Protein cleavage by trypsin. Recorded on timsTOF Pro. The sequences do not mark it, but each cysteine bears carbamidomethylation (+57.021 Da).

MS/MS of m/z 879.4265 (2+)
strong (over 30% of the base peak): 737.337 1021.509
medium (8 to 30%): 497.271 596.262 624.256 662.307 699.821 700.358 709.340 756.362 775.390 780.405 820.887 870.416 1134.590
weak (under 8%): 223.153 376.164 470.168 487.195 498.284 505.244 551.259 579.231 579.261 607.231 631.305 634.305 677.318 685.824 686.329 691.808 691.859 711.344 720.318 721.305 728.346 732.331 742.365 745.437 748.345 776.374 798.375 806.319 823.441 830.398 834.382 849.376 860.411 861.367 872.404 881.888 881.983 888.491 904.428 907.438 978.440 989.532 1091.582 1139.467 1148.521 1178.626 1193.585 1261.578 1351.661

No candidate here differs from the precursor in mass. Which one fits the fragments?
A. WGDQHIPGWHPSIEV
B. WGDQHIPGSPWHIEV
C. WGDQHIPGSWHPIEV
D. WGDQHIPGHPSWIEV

Answer: B
For the b and y ions, the match counts are 10 for A, 14 for B, 12 for C and 10 for D.

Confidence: near certain
Peak assignments: b4-NH3 470.168 | b4 487.195 | y4 497.271 | a5 596.262 | b5-NH3 607.231 | b5 624.256 | int PGSPWH 662.307 | b12^2 699.821 | y12^2 700.358 | a6 709.340 | b6-NH3 720.318 | b6 737.337 | b13^2 756.362 | y6 780.405 | b14^2 820.887 | b7 834.382 | p-H2O^2 870.416 | b9 978.440 | y9 1021.509 | y10 1134.590 | b11 1261.578